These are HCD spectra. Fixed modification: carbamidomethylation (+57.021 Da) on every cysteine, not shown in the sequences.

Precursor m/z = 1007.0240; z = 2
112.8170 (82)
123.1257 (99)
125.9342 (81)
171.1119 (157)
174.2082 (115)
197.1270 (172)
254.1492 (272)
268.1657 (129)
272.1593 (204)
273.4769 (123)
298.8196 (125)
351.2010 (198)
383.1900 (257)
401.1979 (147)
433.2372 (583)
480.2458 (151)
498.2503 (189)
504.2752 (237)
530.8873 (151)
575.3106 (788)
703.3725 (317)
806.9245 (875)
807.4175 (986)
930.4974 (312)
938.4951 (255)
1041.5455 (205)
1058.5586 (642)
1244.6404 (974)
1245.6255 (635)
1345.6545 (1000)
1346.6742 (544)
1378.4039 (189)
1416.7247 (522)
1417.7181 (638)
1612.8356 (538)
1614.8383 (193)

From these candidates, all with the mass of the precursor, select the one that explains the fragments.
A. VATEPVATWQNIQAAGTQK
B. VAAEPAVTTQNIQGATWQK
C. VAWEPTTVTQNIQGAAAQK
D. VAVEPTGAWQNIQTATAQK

A, peptide VATEPVATWQNIQAAGTQK.

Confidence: 99%
Assignments: 171.1119: b2; 197.1270: internal PV; 254.1492: b3-H2O; 268.1657: internal PVA; 272.1593: b3; 383.1900: b4-H2O; 401.1979: b4; 433.2372: y4; 480.2458: b5-H2O; 498.2503: b5; 504.2752: y5; 575.3106: y6; 703.3725: y7; 806.9245: y15++; 930.4974: y9; 1041.5455: y10-NH3; 1058.5586: y10; 1244.6404: y11; 1416.7247: y13; 1417.7181: y13 isotope; 1612.8356: y15